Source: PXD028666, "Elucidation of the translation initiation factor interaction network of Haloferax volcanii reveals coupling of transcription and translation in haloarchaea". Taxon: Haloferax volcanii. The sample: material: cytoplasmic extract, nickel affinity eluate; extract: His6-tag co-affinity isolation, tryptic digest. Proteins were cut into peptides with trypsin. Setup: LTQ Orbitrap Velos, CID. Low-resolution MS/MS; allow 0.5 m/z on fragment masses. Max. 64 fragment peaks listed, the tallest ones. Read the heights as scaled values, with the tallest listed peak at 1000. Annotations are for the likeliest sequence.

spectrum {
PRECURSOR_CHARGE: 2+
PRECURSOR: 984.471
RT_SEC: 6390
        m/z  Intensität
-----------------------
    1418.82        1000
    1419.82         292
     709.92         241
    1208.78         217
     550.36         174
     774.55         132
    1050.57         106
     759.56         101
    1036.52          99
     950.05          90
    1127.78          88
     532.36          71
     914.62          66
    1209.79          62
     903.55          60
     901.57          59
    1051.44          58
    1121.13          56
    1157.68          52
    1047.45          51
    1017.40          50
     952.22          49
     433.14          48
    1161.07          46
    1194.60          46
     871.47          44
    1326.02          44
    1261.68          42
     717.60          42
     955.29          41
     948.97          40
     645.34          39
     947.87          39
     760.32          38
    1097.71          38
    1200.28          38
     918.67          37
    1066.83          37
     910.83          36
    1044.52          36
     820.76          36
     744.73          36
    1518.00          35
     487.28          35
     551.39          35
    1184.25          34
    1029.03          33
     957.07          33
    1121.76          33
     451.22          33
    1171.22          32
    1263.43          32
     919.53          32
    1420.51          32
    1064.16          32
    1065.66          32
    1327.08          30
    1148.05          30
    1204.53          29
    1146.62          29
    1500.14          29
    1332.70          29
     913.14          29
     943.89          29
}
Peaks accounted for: 717.60 [y_6], 774.55 [y_7], 903.55 [y_8], 1050.57 [y_9], 1121.76 [y_10], 1208.78 [y_11], 1418.82 [y_13], 709.92 [y_13++], 1518.00 [y_14], 759.56 [y_14++], 451.22 [b_4], 550.36 [b_5], 1065.66 [b_10], 1194.60 [b_11], 532.36 [b_5-H2O], 551.39 [b_5 13C], 1051.44 [y_9 13C], 1209.79 [y_11 13C], 1419.82 [y_13 13C]
Best match: DATYVPISAFEGDNIAER, highly likely
PTMs: none | Monoisotopic mass: 1966.9272 Da | Share of listed intensity explained: 59% | Cleavages seen: 8 of 17 | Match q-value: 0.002 | Observed mass: 1966.927 Da